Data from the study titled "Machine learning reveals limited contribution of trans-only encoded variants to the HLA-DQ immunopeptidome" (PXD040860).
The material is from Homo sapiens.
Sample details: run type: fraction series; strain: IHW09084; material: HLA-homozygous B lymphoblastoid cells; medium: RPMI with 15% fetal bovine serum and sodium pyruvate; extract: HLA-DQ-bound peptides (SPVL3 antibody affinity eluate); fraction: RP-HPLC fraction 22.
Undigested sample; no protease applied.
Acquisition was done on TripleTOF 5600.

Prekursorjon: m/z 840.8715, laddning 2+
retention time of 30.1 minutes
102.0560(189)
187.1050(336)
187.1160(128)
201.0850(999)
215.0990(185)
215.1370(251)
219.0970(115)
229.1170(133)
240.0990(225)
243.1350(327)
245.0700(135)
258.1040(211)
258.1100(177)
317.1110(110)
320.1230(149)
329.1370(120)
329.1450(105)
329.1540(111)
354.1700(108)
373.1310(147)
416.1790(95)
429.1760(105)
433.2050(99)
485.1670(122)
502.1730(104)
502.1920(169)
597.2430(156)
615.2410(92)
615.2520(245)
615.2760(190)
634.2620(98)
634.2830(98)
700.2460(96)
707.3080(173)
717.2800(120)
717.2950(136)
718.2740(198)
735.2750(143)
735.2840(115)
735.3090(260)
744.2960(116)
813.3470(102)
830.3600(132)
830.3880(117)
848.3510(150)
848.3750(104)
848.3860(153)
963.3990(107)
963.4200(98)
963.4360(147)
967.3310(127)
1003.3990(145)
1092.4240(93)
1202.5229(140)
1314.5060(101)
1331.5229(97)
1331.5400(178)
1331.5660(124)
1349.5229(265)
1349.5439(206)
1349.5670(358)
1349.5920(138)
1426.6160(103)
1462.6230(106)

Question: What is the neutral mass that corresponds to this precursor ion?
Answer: 1679.728 Da [(m/z − 1.00728) × 2].

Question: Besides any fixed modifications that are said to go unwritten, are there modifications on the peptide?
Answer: Nope.

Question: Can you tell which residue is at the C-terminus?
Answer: A (alanine).

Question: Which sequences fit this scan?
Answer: DVNSDGFLDEQELEA
Confidence: firm, 99%

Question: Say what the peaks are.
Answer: y2 219.0970 | b2 215.0990 | b3 329.1450 | b4 416.1790 | b7 735.2840 | b8 848.3750 | b9 963.3990 | b12 1349.5439 | b13 1462.6230 | y2-H2O 201.0850 | b7-H2O 717.2800 | b7-NH3 718.2740 | b8-H2O 830.3600 | b12-H2O 1331.5400 | a2 187.1050 | int(DGF) 320.1230 | int(DEQ) 373.1310 | int(DGFL) 433.2050 | int(DEQE) 502.1730 | imm E 102.0560

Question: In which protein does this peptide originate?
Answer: Nucleobindin-2 (NUCB2, P80303), residues 254 to 268.